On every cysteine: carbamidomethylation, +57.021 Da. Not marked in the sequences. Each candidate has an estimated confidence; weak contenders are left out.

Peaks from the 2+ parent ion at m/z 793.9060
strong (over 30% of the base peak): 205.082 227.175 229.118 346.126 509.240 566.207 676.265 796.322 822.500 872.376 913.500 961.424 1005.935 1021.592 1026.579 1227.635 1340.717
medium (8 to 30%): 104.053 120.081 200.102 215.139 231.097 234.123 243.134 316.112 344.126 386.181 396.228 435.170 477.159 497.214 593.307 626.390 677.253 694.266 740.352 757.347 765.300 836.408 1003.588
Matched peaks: 205.082: y2; 435.170: y4; 566.207: y5; 694.266: y6; 765.300: y7; 961.424: y9; 227.175: b2; 626.390: b6; 822.500: b8; 1021.592: b10; 316.112: y3-H2O; 676.265: y6-H2O; 677.253: y6-NH3; 1003.588: b10-H2O; 477.159: internal MTED; 104.053: immonium M
Suggested sequence: ILLQGTPVAQMTEDA
Match confidence: 99%
Not ruled out: none
Formula: C68H115N17O24S | Explained intensity: 40% | Termini: one end was not made by the enzyme | Residues whose order the peaks leave open: L3-T6, P7-V8, T12-E13, D14-A15

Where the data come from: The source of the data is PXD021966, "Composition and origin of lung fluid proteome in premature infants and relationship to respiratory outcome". In terms of species, the sample is from Homo sapiens. Conditions of this sample: material: tracheal aspirate; clinical group: intubated premature infant with lung injury. Proteins were proteolysed with trypsin. Which instrument and fragmentation? Q Exactive and HCD.